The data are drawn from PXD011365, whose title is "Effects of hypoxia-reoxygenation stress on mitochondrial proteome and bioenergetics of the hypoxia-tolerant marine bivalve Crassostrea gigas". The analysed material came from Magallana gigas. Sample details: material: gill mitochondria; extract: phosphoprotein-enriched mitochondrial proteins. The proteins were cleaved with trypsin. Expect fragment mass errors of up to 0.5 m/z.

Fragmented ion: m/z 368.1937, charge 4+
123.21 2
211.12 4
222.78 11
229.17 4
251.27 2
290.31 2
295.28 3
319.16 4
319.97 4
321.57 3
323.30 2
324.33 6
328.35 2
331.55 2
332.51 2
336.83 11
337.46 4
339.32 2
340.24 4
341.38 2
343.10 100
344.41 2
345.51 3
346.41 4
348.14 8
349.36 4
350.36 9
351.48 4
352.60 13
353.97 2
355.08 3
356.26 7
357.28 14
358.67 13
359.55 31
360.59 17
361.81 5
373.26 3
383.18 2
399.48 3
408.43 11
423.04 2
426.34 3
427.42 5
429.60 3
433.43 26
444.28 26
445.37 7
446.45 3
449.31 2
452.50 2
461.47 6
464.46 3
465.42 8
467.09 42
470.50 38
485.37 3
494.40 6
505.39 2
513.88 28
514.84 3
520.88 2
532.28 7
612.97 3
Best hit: ATRDPNVHSM[Oxidation]VVK
Posterior probability: 0.99
PTMs: oxidation on M10 | Calculated mass: 1468.7456 Da | Bond coverage: 5 of 12 | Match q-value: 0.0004 | Stretches of unproven order: R3-D4, P5-N6, H8-K13
Fragment annotation:
  222.78 b4 2+
  343.10 y9 3+
  358.67 y6 2+
  408.43 y7 2+
  433.43 y11 3+
  444.28 b4
  445.37 b4 isotope
  467.09 y12 3+
  513.88 y9 2+